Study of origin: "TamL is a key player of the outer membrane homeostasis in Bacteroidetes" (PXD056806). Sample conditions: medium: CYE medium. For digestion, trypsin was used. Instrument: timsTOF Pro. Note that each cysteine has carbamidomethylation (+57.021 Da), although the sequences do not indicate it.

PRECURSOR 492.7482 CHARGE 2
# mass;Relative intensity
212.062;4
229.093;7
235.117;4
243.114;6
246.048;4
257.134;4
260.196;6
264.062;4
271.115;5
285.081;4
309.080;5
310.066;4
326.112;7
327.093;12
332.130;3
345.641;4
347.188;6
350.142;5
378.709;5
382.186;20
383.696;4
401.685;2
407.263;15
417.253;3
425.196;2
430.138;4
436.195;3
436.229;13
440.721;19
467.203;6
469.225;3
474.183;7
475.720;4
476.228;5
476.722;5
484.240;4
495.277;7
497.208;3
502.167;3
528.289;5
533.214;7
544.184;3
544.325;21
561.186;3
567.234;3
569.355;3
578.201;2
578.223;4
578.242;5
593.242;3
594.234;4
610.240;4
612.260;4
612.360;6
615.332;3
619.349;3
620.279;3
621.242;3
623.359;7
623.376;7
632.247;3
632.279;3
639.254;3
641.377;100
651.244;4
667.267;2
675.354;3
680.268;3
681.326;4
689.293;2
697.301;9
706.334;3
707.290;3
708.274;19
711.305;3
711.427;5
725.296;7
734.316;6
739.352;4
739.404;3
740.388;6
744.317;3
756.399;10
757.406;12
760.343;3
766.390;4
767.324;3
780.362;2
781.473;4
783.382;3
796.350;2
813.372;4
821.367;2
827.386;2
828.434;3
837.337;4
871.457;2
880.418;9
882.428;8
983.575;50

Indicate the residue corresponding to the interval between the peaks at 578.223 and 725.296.
Gap 147.073: phenylalanine (F), residue mass 147.068.

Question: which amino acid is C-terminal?
Residue: lysine (K).

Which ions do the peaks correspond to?
260.196: y2 +IK; 407.263: y3 +F; 544.325: y4 +H; 641.377: y5 +P; 756.399: y6 +D; 378.709: y6++; 229.093: b2 +NN; 578.223: b5 +DPH; 725.296: b6 +F; 326.112: b3-H2O; 327.093: b3-NH3; 707.290: b6-H2O; 708.274: b6-NH3; 821.367: b7-NH3; 697.301: a6; 484.240: precursor-NH3++; 350.142: internal-DPH; 382.186: internal-PHF; 497.208: internal-DPHF

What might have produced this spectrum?
NNDPHFIK, secure, 99%

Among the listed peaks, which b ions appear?
b2, b5 and b6.

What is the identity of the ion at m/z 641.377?
mz=641.377; ion=y5; description=the last 5 residues (PHFIK), charge 1+

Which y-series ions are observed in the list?
y2, y3, y4, y5 and y6.

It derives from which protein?
Lipoprotein (SAMN05444388_11834, A0A1M5VLB3), residues 26 to 33.